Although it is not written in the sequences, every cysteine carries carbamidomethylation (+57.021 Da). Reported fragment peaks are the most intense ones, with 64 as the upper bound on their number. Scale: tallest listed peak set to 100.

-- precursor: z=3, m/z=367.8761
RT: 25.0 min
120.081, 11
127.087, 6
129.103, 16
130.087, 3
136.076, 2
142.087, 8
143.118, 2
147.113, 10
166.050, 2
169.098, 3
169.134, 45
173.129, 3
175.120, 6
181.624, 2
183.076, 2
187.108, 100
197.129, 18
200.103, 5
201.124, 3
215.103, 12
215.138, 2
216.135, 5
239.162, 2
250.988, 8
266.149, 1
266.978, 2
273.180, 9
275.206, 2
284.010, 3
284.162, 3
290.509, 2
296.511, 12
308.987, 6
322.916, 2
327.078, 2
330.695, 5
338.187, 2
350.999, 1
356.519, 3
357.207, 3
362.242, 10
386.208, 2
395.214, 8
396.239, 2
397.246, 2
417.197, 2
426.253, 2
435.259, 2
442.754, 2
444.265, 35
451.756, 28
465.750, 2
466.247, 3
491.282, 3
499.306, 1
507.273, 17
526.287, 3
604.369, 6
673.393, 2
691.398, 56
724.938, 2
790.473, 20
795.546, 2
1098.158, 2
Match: N[Deamidated]VPVSLESKK
Reliability: very high
Not ruled out: none
Modified residues: deamidation on N1 | Chemical formula: C48H84N12O17 | Calculated monoisotopic mass: 1100.6077 Da | Mass error: -1.1 ppm | Protein: SAP domain-containing ribonucleoprotein (SARNP, P82979) | Residues: 111-120 | Species: Homo sapiens | Residues whose order the peaks leave open: N1-V2
Fragment annotation: {"129.103": "y1-H2O", "130.087": "y1-NH3", "147.113": "y1", "169.134": "VP-CO internal", "173.129": "SL-CO internal", "181.624": "y3++", "187.108": "a2", "197.129": "VP internal", "201.124": "SL internal", "215.103": "b2", "216.135": "SK internal", "275.206": "y2", "284.162": "a3", "296.511": "y8+++", "362.242": "y3", "397.246": "PVSL internal", "417.197": "SLES internal", "435.259": "y8-H2O++", "444.265": "y8++", "491.282": "y4", "526.287": "PVSLE internal", "604.369": "y5", "673.393": "y6-H2O", "691.398": "y6", "790.473": "y7"}

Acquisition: The sample was sourced from Homo sapiens. Fragmentation was carried out by HCD.